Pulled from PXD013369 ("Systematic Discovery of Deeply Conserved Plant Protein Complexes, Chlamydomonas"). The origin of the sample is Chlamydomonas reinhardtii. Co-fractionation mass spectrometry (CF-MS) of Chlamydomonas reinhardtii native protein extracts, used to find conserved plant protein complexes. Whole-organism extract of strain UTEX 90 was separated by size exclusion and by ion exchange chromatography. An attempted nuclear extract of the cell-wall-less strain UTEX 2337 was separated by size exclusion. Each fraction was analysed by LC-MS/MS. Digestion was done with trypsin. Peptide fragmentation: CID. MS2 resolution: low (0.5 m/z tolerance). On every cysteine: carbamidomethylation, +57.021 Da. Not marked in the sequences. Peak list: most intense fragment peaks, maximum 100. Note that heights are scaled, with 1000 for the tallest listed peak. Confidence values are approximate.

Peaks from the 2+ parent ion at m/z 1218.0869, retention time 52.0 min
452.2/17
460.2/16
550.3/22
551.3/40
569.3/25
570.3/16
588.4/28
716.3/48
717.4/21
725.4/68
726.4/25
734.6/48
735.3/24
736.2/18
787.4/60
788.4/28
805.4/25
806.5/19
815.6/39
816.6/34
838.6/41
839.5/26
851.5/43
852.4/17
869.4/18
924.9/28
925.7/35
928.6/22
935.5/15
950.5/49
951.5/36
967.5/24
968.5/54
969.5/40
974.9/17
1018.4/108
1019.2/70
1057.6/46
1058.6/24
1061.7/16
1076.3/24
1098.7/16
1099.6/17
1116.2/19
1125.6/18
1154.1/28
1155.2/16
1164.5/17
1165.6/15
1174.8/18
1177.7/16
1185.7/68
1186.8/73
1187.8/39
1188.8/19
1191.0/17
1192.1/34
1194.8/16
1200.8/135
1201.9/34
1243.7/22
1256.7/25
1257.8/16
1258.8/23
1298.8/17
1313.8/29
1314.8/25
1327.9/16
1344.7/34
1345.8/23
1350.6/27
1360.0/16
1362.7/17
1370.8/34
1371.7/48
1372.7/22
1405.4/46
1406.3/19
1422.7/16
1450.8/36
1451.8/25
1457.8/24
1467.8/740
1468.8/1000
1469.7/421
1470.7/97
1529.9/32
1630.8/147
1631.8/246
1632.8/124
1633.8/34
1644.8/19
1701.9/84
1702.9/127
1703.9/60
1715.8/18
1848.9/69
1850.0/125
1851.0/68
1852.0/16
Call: EGVDSVFAYPGGASMEIHQALTR (99%)
Molecular formula: C106H163N29O35S
Calculated mass: 2434.1587 Da
Precursor mass error: +0.2 ppm
Cleavages seen: 13 of 22
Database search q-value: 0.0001
Observed mass: 2434.159 Da
Fragment matches: 569.3 is b6-H2O; 588.4 is y5; 716.3 is b7-H2O; 717.4 is b7-H2O isotope; 725.4 is y6; 726.4 is y6 isotope; 787.4 is b8-H2O; 805.4 is b8; 838.6 is y7; 839.5 is y7 isotope; 851.5 is y16 2+; 967.5 is y8; 968.5 is b9; 969.5 is b9 isotope; 1018.4 is y19 2+; 1185.7 is y10; 1256.7 is y11; 1257.8 is y11 isotope; 1313.8 is y12; 1314.8 is y12 isotope; 1370.8 is y13; 1467.8 is y14; 1468.8 is b15; 1469.7 is b15 isotope; 1630.8 is y15; 1701.9 is y16; 1848.9 is y17